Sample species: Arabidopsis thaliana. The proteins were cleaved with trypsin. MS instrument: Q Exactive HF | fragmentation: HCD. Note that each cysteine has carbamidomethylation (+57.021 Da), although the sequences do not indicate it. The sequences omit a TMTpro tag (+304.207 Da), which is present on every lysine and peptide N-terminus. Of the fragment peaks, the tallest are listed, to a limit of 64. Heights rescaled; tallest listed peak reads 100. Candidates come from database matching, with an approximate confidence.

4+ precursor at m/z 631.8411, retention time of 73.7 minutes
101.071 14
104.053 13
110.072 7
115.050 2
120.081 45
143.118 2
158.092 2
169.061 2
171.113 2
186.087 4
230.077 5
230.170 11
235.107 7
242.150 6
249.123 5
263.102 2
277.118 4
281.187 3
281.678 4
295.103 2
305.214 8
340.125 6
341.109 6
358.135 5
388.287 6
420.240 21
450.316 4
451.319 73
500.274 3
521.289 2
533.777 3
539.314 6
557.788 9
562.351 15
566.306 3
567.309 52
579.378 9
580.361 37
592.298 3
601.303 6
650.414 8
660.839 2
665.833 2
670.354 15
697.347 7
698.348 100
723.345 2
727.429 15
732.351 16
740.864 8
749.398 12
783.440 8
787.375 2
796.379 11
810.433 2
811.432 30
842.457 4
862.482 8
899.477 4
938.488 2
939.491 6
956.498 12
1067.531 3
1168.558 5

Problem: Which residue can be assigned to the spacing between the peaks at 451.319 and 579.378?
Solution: Subtraction gives 128.059, which matches the residue mass of glutamine (Q) (128.059).

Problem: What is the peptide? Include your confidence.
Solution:
- ESIDLHDSFDQIGLAQK 0.99

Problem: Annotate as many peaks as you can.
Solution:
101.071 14 [Q immonium]
104.053 13 [?]
110.072 7 [H immonium]
115.050 2 [?]
120.081 45 [F immonium]
143.118 2 [?]
158.092 2 [?]
169.061 2 [?]
171.113 2 [?]
186.087 4 [?]
230.077 5 [?]
230.170 11 [?]
235.107 7 [?]
242.150 6 [internal GLA]
249.123 5 [?]
263.102 2 [?]
277.118 4 [?]
281.187 3 [?]
281.678 4 [y2-NH3++]
295.103 2 [?]
305.214 8 [whole tag]
340.125 6 [internal HDS]
341.109 6 [?]
358.135 5 [?]
388.287 6 [?]
420.240 21 [?]
450.316 4 [?]
451.319 73 [y1]
500.274 3 [b6++]
521.289 2 [b2]
533.777 3 [?]
539.314 6 [?]
557.788 9 [b7++]
562.351 15 [y2-NH3]
566.306 3 [?]
567.309 52 [?]
579.378 9 [y2]
580.361 37 [?]
592.298 3 [b8-H2O++]
601.303 6 [b8++]
650.414 8 [y3]
660.839 2 [?]
665.833 2 [b9-H2O++]
670.354 15 [?]
697.347 7 [?]
698.348 100 [?]
723.345 2 [b10-H2O++]
727.429 15 [?]
732.351 16 [b10++]
740.864 8 [?]
749.398 12 [b4]
783.440 8 [?]
787.375 2 [b11-H2O++]
796.379 11 [b11++]
810.433 2 [?]
811.432 30 [?]
842.457 4 [?]
862.482 8 [b5]
899.477 4 [?]
938.488 2 [?]
939.491 6 [?]
956.498 12 [?]
1067.531 3 [?]
1168.558 5 [?]

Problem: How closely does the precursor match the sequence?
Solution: Calculated m/z 631.8439 implies an error of -4.5 ppm.